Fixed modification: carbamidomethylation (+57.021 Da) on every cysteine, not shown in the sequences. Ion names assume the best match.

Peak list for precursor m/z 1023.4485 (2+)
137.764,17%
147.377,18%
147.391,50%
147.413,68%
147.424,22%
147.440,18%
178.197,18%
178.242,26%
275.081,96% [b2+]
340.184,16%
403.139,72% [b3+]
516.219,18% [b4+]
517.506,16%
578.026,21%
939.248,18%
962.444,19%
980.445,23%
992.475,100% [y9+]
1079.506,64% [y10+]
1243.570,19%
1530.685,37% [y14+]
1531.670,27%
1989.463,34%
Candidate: NCQLSSNYSPETSQTMAK
How sure: probable
Could also be: nothing close
Modified residues: only the fixed ones | Elemental formula: C82H132N24O33S2 | Mass error: -0.3 ppm | Residues the ladder does not order: N1-C2, S5-Y8, P10-K18

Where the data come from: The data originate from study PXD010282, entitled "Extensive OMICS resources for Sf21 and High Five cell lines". Species in the dataset: Spodoptera frugiperda and Trichoplusia ni. Sample conditions: strain: High Five; material: cells; extract: tryptic peptides, high pH reversed-phase prefractionated; method: MaxQuant Andromeda peak list, HCD FTMS. The proteins had been digested by trypsin. Fragments with a clear isotope pattern were recalculated as singly charged ions.